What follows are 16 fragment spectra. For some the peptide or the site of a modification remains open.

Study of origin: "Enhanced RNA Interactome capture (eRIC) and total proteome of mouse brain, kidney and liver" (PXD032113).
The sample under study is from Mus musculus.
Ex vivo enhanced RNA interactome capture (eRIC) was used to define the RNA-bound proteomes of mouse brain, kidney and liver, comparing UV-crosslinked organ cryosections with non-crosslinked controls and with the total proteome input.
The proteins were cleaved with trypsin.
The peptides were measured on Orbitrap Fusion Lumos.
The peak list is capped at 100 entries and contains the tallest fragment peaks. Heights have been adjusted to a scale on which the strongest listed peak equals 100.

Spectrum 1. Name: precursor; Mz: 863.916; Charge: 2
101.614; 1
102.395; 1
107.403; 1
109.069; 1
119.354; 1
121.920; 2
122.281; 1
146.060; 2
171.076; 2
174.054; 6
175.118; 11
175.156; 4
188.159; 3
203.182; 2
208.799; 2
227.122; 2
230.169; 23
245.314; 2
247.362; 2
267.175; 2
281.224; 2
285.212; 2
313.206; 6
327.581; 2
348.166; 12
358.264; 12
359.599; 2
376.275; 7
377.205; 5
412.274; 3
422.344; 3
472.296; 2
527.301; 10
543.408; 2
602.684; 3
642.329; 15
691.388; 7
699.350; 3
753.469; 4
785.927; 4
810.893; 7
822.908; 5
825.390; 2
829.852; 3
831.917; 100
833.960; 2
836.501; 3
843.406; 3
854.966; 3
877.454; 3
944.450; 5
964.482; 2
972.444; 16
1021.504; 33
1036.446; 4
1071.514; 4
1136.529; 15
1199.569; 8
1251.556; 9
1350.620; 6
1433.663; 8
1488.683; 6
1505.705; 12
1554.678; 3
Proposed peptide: [+229.1629]-M[+15.9949]VDDGSGEVQVW[+3.9949]R (probable)
Fragment assignments: y(1) 175.118; y(5) 691.388; y(7) 877.454; y(8) 964.482; y(9) 1021.504; y(10) 1136.529; y(11) 1251.556; y(12) 1350.620; b(1) 377.205; b(8) 1036.446; y(2)-NH3 348.166; b(2)-CH4SO 412.274; b(3)-CH4SO 527.301; b(4)-CH4SO 642.329; b(5)-CH4SO 699.350; b(7)-CH4SO 843.406; b(8)-CH4SO 972.444; b(9)-CH4SO 1071.514; b(10)-CH4SO 1199.569; prec-CH4SO++ 831.917; whole tag 230.169

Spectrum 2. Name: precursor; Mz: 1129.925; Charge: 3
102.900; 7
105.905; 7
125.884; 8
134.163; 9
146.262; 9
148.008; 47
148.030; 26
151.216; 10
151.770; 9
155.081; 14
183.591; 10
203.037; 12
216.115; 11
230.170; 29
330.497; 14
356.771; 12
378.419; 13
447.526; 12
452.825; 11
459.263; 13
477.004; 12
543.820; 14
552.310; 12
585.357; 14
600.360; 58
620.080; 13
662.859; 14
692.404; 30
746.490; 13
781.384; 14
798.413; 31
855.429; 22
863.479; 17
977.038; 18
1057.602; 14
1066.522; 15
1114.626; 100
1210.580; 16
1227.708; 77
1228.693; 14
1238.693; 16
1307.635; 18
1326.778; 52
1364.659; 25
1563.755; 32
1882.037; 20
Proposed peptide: [+229.1629]-GP[+15.9949]K[+229.1629]GENGIVGPTGSVGAAGPSGPNGP[+15.9949]P[+15.9949]GPVGSR (outside chance) / [+229.1629]-GP[+15.9949]K[+229.1629]GENGIVGPTGSVGAAGPSGPNGPP[+15.9949]GP[+15.9949]VGSR (outside chance)
Fragment assignments (best match): y(8) 798.413; y(9) 855.429; y(11) 1066.522; y(13) 1210.580; y(14) 1307.635; y(15) 1364.659; y(18) 1563.755; b(6) 1057.602; b(7) 1114.626; b(8) 1227.708; b(9) 1326.778; b(10)++ 692.404; b(14)++ 863.479; b(16) 1882.037; b(17)++ 977.038; y(8)-NH3 781.384; internal GP 155.081; whole tag 230.170

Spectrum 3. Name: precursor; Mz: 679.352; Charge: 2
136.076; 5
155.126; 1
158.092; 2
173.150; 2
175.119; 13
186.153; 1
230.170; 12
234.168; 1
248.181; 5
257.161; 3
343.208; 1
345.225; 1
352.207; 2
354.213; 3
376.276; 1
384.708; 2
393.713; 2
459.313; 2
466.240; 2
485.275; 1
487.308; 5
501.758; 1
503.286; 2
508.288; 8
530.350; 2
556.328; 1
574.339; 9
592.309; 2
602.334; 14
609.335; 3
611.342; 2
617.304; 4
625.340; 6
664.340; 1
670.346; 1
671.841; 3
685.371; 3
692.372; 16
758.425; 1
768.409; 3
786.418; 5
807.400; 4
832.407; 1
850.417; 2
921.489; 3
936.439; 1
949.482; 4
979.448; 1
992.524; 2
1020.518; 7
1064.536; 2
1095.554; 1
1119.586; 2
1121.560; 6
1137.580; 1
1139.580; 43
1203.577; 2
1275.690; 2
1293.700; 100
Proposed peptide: K[+229.1629]EDM[+15.9949]TYAVR (favoured) / [+229.1629]-KEDM[+15.9949]TYAVR (outside chance)
Fragment assignments (best match): y(1) 175.119; y(3) 345.225; y(4) 508.288; y(5) 609.335; b(2) 487.308; b(3) 602.334; b(5) 850.417; y(1)-NH3 158.092; y(2)-NH3 257.161; y(5)-NH3 592.309; y(6)-CH4SO 692.372; y(7)-CH4SO 807.400; y(8)-CH4SO 936.439; b(4)-CH4SO 685.371; b(5)-CH4SO 786.418; b(5)-H2O 832.407; b(6)-CH4SO 949.482; b(7)-CH4SO 1020.518; b(8)-CH4SO 1119.586; a(2) 459.313; a(3) 574.339; prec-H2O++ 670.346; imm. Y 136.076; whole tag 230.170

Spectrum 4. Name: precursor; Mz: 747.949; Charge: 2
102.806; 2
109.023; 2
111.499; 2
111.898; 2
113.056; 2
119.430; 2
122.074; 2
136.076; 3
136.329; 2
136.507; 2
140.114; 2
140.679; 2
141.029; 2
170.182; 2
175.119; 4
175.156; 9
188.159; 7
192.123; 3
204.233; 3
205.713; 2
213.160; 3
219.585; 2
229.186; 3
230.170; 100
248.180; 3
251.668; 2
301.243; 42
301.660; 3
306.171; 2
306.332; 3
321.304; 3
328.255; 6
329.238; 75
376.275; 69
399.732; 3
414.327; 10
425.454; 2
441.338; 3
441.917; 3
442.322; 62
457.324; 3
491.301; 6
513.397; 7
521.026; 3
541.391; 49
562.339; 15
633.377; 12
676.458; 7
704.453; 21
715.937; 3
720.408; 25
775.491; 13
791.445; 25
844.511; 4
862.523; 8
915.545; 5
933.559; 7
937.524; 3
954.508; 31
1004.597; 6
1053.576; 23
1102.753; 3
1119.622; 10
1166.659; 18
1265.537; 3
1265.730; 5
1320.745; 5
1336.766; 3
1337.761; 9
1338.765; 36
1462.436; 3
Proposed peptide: [+229.1629]-VIVYASAADK[+229.1629] (secure)
Fragment assignments: y(1) 376.275; y(2) 491.301; y(3) 562.339; y(4) 633.377; y(5) 720.408; y(6) 791.445; y(7) 954.508; y(8) 1053.576; y(9) 1166.659; b(1) 329.238; b(2) 442.322; b(3) 541.391; b(4) 704.453; b(5) 775.491; b(6) 862.523; b(7) 933.559; b(8) 1004.597; b(9) 1119.622; b(6)-H2O 844.511; b(7)-H2O 915.545; a(1) 301.243; a(2) 414.327; a(3) 513.397; a(4) 676.458; internal IV 213.160; imm. Y 136.076; whole tag 230.170

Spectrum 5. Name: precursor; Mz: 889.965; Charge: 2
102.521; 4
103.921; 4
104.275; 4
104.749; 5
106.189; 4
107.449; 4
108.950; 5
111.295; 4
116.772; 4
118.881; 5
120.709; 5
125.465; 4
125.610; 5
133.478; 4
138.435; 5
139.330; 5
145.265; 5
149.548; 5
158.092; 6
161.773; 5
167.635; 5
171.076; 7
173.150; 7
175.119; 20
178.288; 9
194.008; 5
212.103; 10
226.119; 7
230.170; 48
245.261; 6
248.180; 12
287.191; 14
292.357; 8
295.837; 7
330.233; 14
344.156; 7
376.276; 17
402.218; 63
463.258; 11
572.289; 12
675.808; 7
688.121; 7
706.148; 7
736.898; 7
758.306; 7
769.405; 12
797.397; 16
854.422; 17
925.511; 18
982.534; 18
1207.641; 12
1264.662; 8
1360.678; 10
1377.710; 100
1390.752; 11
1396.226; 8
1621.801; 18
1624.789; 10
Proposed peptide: [+229.1629]-GDP[+15.9949]GPQGPP[+15.9949]GLALGER (outside chance)
Fragment assignments: y(1) 175.119; y(9) 925.511; y(9)++ 463.258; y(10) 982.534; y(12) 1207.641; y(13) 1264.662; y(14) 1377.710; b(1) 287.191; b(2) 402.218; b(4) 572.289; b(6) 797.397; b(7) 854.422; y(1)-NH3 158.092; y(3)-NH3 344.156; y(14)-NH3 1360.678; a(6) 769.405; internal P[+15.9949]G 171.076; internal PQ 226.119; whole tag 230.170

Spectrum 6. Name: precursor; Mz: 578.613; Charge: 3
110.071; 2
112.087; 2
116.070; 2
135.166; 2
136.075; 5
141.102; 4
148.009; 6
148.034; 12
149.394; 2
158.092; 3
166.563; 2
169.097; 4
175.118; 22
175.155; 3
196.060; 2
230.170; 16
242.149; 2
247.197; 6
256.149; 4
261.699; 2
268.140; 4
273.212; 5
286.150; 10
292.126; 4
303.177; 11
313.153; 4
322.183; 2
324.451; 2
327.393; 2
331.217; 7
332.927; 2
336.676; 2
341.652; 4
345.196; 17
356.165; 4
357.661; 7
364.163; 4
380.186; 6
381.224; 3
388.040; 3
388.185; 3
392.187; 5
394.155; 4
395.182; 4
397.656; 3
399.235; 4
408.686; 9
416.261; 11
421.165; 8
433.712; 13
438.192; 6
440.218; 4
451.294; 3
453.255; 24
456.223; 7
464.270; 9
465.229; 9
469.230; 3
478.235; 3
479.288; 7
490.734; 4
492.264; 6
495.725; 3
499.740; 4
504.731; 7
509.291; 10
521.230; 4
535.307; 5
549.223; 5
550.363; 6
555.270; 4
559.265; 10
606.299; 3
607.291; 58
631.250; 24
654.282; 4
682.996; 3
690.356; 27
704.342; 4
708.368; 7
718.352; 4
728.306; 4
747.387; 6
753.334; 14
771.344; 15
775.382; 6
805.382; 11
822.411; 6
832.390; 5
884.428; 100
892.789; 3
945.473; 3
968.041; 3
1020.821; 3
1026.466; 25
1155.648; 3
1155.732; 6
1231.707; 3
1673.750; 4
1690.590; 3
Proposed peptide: [+229.1629]-DFDPAINEYLQR plus an aluminium ion in place of three protons (+23.958 Da), site not determined (probable)
Fragment assignments: y(1) 175.118; y(2) 303.177; y(3) 416.261; y(5) 708.368; y(6) 822.411; b(1) 345.196; b(2) 492.264; b(3) 631.250; b(4) 728.306; b(7) 1026.466; y(1)-NH3 158.092; y(2)-NH3 286.150; y(3)-NH3 399.235; y(5)-H2O 690.356; y(6)-NH3 805.382; a(2) 464.270; internal D[+23.9581]PAI 421.165; imm. R-NH3 112.087; imm. Y 136.075; whole tag 230.170

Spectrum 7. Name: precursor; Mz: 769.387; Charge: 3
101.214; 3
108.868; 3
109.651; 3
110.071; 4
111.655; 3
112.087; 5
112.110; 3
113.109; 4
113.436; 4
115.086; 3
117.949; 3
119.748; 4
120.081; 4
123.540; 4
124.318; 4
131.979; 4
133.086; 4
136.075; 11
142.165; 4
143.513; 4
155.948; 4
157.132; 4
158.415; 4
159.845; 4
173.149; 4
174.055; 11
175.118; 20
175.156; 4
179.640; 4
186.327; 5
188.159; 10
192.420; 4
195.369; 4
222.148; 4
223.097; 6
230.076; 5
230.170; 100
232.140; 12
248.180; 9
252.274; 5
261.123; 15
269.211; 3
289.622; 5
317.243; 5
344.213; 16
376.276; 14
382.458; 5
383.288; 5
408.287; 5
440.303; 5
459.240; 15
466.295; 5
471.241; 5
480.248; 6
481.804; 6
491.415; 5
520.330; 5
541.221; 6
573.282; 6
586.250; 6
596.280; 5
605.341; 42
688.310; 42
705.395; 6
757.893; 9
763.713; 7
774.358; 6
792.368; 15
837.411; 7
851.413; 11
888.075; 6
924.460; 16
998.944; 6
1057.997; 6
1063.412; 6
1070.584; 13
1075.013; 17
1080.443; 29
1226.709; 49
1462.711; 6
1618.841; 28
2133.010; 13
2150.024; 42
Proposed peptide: [+229.1629]-NDNDSW[+3.9949]DYTK[+229.1629]PYLGR (probable)
Fragment assignments: y(1) 175.118; y(2) 232.140; y(5) 605.341; y(6)++ 481.804; y(8) 1226.709; y(11) 1618.841; y(13)++ 924.460; b(1) 344.213; b(2) 459.240; b(3) 573.282; b(4) 688.310; b(7) 1080.443; b(10)++ 851.413; y(10)-NH3++ 757.893; b(7)-NH3 1063.412; b(14)-NH3++ 1057.997; prec-NH3+++ 763.713; imm. R-NH3 112.087; imm. Y 136.075; whole tag 230.170

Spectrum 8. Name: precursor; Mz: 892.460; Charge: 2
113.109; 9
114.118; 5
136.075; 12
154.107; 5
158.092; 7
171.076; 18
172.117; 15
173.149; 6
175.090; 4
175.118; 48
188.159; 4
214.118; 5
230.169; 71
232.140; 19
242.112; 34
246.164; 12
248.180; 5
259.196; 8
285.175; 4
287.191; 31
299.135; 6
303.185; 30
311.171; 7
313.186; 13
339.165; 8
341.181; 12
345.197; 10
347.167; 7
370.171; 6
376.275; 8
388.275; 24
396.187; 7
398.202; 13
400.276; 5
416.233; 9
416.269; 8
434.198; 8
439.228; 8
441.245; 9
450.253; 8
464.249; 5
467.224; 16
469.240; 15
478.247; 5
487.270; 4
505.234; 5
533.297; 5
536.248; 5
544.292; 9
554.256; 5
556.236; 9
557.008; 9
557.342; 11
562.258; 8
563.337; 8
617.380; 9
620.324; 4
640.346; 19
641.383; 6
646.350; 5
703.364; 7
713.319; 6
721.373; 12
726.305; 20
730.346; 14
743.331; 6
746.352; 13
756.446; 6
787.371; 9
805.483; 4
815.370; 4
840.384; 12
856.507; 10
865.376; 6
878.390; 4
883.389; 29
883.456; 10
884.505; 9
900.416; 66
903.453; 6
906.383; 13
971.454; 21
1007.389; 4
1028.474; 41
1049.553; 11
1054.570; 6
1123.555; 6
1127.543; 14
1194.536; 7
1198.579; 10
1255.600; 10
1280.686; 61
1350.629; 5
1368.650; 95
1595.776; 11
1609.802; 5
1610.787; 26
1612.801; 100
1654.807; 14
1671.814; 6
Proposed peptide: not identified

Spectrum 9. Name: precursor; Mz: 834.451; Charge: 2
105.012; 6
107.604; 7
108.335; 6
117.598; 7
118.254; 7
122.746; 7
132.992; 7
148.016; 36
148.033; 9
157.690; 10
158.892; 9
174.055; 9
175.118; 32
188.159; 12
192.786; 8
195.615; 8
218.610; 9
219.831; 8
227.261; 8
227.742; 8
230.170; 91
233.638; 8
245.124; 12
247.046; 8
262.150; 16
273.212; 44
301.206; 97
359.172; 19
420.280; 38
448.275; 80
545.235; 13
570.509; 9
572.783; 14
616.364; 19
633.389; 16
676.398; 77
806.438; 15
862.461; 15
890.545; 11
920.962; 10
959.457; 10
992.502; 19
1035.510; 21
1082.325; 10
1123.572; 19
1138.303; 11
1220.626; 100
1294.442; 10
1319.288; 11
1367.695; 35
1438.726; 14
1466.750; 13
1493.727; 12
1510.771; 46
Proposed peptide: [+229.1629]-AFPAW[+3.9949]ADTSILSR (probable)
Fragment assignments: y(1) 175.118; y(2) 262.150; y(6) 676.398; y(8) 862.461; y(10) 1123.572; y(11) 1220.626; y(12) 1367.695; b(1) 301.206; b(2) 448.275; b(4) 616.364; b(5) 806.438; b(7) 992.502; y(2)-NH3 245.124; y(9)-NH3 1035.510; a(1) 273.212; a(2) 420.280; internal PAW[+3.9949] 359.172; internal PAW[+3.9949]AD 545.235; whole tag 230.170

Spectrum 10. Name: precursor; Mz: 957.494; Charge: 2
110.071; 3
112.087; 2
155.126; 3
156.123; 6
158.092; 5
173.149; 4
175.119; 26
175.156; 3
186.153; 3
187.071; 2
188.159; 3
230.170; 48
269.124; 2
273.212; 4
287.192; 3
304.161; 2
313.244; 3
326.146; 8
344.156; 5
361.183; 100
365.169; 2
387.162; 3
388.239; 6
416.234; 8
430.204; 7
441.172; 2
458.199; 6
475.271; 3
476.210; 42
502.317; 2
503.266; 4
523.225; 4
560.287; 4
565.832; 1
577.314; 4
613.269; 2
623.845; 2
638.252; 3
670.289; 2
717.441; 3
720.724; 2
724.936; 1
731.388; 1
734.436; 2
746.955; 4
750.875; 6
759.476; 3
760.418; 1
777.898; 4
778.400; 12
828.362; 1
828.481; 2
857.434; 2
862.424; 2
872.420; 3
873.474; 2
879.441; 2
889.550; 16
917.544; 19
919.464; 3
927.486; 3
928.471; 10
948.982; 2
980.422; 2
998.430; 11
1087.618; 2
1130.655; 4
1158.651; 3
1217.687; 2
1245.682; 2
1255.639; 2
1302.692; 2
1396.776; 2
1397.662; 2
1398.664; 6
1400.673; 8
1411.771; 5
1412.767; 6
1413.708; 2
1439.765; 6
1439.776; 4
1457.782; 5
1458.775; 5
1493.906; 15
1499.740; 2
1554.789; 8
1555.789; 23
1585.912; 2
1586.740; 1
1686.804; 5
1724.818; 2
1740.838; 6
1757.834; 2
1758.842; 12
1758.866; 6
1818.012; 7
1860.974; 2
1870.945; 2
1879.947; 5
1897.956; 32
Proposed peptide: [+229.1629]-GESGK[+229.1629]P[+15.9949]GASGHNGER (favoured)
Fragment assignments: y(1) 175.119; y(2) 304.161; y(3) 361.183; b(1) 287.192; b(2) 416.234; b(3) 503.266; b(4) 560.287; b(5) 917.544; b(7) 1087.618; b(8) 1158.651; b(9) 1245.682; b(11) 1439.765; y(1)-NH3 158.092; y(3)-NH3 344.156; y(4)-NH3 458.199; y(10)-NH3 980.422; a(2) 388.239; a(3) 475.271; a(5) 889.550; a(8) 1130.655; a(9) 1217.687; a(11) 1411.771; prec-NH3++ 948.982; internal SGK[+229.1629] 502.317; internal P[+15.9949]GASGH 523.225; imm. H 110.071; imm. R-NH3 112.087; whole tag 230.170; a(11) isotope 1412.767

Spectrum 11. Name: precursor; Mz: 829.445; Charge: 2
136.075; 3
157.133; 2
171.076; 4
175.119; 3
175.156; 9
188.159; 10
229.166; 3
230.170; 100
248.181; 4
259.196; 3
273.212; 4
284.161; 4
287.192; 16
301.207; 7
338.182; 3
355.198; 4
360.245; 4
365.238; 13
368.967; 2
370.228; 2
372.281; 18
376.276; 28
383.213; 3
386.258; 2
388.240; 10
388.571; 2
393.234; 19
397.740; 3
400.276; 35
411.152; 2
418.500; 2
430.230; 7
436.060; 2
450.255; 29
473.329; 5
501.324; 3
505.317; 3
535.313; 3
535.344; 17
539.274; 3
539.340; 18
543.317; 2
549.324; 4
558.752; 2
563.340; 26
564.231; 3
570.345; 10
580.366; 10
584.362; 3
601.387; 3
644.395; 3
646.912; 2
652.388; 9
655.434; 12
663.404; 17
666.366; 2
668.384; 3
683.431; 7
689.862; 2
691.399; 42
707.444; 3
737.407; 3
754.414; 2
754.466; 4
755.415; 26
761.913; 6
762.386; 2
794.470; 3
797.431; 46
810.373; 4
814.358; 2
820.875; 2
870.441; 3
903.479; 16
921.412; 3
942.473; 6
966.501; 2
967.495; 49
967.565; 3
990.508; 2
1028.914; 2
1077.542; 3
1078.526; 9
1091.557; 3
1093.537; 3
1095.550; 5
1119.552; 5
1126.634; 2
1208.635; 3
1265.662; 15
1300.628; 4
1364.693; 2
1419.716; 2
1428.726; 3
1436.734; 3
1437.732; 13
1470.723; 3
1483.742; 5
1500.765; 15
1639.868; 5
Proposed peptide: [+229.1629]-YGLQPDSEYK[+229.1629] (secure)
Fragment assignments: y(1) 376.276; y(2) 539.340; y(3) 668.384; y(4) 755.415; y(5) 870.441; y(6) 967.495; y(7) 1095.550; y(8) 1208.635; y(9) 1265.662; b(1) 393.234; b(2) 450.255; b(3) 563.340; b(4) 691.399; b(6) 903.479; b(7) 990.508; b(8) 1119.552; y(4)-H2O 737.407; y(7)-H2O 1077.542; y(7)-NH3 1078.526; y(7)-H2O++ 539.274; a(1) 365.238; a(3) 535.344; a(4) 663.404; a(8) 1091.557; imm. Y 136.075; whole tag 230.170

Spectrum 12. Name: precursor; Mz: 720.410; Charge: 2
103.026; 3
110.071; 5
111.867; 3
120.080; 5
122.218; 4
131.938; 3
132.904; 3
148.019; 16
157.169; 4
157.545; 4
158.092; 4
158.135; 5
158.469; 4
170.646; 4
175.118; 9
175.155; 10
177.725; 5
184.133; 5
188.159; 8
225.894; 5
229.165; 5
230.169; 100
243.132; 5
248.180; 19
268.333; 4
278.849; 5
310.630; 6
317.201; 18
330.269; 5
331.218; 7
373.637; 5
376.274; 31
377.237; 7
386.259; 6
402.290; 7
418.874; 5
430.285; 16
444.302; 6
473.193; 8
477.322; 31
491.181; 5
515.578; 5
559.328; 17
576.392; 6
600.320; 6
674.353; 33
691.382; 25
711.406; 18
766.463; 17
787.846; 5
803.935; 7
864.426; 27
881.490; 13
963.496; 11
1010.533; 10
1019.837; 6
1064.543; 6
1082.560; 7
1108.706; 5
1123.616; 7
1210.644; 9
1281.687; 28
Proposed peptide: [+229.1629]-SLEDW[+3.9949]VTK[+229.1629] (probable)
Fragment assignments: y(1) 376.274; y(2) 477.322; y(3) 576.392; y(4) 766.463; y(5) 881.490; y(6) 1010.533; y(7) 1123.616; b(1) 317.201; b(2) 430.285; b(3) 559.328; b(4) 674.353; b(5) 864.426; b(6) 963.496; b(7) 1064.543; a(2) 402.290; prec-H2O++ 711.406; whole tag 230.169

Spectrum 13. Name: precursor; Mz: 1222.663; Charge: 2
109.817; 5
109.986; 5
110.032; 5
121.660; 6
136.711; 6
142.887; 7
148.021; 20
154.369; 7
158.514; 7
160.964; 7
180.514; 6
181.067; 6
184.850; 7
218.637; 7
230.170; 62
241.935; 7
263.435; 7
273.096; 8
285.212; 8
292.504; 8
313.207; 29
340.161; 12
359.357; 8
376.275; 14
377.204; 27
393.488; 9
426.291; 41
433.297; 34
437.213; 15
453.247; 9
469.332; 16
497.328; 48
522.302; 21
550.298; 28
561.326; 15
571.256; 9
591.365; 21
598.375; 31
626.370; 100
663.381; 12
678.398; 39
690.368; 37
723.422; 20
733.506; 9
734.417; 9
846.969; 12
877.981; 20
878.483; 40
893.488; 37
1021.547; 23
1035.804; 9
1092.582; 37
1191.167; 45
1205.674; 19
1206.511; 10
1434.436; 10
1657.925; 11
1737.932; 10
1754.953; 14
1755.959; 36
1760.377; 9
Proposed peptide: [+229.1629]-M[+15.9949]LAEPPQNLIAQSQSGTGK[+229.1629] (secure)
Fragment assignments: y(1) 376.275; y(2) 433.297; y(4) 591.365; y(5) 678.398; y(7) 893.488; y(8) 1021.547; y(9) 1092.582; y(10) 1205.674; y(15) 1754.953; y(15)++ 877.981; b(1) 377.204; b(3) 561.326; b(4) 690.368; y(15)-NH3 1737.932; b(2)-CH4SO 426.291; b(3)-CH4SO 497.328; b(4)-CH4SO 626.370; b(5)-CH4SO 723.422; internal PQN 340.161; internal PPQN 437.213; internal PQNL 453.247; internal PPQNL 550.298; internal PPQNLI 663.381; whole tag 230.170; y(15)++ isotope 878.483

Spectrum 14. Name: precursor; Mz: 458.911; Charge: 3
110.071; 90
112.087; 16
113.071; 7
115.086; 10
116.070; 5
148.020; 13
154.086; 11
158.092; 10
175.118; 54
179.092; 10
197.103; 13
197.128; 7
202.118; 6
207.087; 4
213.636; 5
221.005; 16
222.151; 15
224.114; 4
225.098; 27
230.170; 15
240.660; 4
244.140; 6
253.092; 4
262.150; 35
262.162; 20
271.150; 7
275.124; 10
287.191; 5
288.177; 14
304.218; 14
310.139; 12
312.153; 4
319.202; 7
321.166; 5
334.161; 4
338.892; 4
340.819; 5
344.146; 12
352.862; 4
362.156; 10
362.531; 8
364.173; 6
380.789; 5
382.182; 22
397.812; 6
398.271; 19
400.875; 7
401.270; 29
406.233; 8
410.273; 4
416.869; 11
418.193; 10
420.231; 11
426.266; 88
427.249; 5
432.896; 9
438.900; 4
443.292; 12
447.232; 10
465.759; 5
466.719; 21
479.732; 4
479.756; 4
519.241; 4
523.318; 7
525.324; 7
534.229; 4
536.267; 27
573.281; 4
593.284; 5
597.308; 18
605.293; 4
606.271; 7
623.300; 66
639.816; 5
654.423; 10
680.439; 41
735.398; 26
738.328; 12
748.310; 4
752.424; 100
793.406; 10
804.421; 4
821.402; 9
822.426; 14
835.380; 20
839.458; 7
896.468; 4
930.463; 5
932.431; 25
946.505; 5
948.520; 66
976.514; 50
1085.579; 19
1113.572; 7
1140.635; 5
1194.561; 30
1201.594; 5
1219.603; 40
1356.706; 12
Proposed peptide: [+229.1629]-GRPPDSHHSR (secure)
Fragment assignments: y(1) 175.118; y(2) 262.150; y(4) 536.267; y(5) 623.300; y(5)++ 312.153; y(6) 738.328; y(7) 835.380; y(7)++ 418.193; y(8) 932.431; y(8)++ 466.719; b(1) 287.191; b(2) 443.292; b(2)++ 222.151; b(4)++ 319.202; b(5) 752.424; b(6) 839.458; b(6)++ 420.231; b(7) 976.514; b(8) 1113.572; y(1)-NH3 158.092; y(2)-H2O 244.140; y(3)-NH3 382.182; y(4)-NH3 519.241; y(5)-H2O 605.293; y(5)-NH3 606.271; b(2)-NH3 426.266; b(2)-NH3++ 213.636; b(3)-NH3 523.318; b(3)-NH3++ 262.162; b(5)-NH3 735.398; b(6)-NH3 822.426; b(7)-H2O++ 479.756; a(7) 948.520; a(8) 1085.579; internal SH-CO 197.103; internal SH-H2O 207.087; internal SH 225.098; internal HH 275.124; internal PPD 310.139; internal SHH-H2O 344.146; internal SHH 362.156; internal PPDSH 534.229; imm. H 110.071; imm. R-NH3 112.087; whole tag 230.170

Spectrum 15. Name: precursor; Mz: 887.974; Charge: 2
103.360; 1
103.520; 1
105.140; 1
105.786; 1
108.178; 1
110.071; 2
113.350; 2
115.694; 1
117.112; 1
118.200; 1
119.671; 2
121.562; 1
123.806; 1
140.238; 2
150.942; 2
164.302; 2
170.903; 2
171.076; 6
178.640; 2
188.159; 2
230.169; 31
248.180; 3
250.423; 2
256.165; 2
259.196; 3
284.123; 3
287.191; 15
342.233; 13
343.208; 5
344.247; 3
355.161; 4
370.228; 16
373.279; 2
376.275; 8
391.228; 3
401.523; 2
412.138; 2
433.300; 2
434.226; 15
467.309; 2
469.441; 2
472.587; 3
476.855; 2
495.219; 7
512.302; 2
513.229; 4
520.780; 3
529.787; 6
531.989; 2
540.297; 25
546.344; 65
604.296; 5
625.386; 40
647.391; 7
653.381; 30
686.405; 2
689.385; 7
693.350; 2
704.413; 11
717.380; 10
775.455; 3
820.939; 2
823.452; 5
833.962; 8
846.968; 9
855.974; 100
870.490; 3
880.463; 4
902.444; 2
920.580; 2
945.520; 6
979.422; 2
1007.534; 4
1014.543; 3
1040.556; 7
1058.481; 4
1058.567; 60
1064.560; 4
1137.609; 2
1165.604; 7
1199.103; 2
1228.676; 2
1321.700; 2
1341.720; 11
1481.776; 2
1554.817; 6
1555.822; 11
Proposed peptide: [+229.1629]-GM[+15.9949]P[+15.9949]GLP[+15.9949]GP[+15.9949]AGTP[+15.9949]GK[+229.1629] (favoured)
Fragment assignments: y(1) 376.275; y(2) 433.300; y(3) 546.344; y(4) 647.391; y(5) 704.413; y(6) 775.455; y(8) 945.520; y(9) 1058.567; y(9)++ 529.787; y(11) 1228.676; y(12) 1341.720; b(1) 287.191; b(2) 434.226; b(4) 604.296; b(5) 717.380; y(5)-H2O 686.405; y(7)-H2O 870.490; y(9)-H2O 1040.556; y(9)-H2O++ 520.780; b(2)-CH4SO 370.228; b(4)-CH4SO 540.297; b(5)-CH4SO 653.381; b(7)-CH4SO 823.452; b(9)-CH4SO 1007.534; b(10)-CH4SO 1064.560; b(11)-CH4SO 1165.604; a(1) 259.196; a(5) 689.385; prec-CH4SO++ 855.974; internal P[+15.9949]GP[+15.9949] 284.123; internal P[+15.9949]GP[+15.9949]A 355.161; internal P[+15.9949]GP[+15.9949]AGT 513.229; whole tag 230.169

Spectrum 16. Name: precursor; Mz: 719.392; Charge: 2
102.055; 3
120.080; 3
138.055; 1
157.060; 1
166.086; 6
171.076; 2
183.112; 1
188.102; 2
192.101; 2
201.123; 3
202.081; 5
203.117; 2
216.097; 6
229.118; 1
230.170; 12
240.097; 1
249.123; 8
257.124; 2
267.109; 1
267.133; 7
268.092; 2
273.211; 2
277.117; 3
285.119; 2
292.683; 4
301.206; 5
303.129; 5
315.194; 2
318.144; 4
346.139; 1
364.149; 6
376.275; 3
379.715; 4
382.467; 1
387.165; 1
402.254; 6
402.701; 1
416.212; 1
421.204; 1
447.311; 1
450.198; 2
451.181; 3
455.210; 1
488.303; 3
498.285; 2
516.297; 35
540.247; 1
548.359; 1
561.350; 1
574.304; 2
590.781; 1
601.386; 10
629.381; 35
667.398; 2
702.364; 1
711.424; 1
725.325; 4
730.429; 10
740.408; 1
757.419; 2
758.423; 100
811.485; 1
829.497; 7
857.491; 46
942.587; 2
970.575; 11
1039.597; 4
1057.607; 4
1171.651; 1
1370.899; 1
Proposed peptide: [+229.1629]-ATNIEVLSNTF (secure)
Fragment assignments: y(1) 166.086; y(2) 267.133; b(1) 301.206; b(2) 402.254; b(3) 516.297; b(4) 629.381; b(5) 758.423; b(6) 857.491; b(7) 970.575; b(8) 1057.607; b(9) 1171.651; y(2)-H2O 249.123; y(3)-NH3 364.149; y(4)-H2O 450.198; y(4)-NH3 451.181; b(3)-H2O 498.285; b(5)-H2O 740.408; b(8)-H2O 1039.597; a(1) 273.211; a(3) 488.303; a(4) 601.386; a(5) 730.429; a(6) 829.497; a(7) 942.587; internal LS-H2O 183.112; internal TN-CO 188.102; internal LS 201.123; internal SN 202.081; internal TN 216.097; internal EV 229.118; internal SNT-H2O 285.119; internal SNT 303.129; internal LSNT 416.212; imm. E 102.055; imm. F 120.080; whole tag 230.170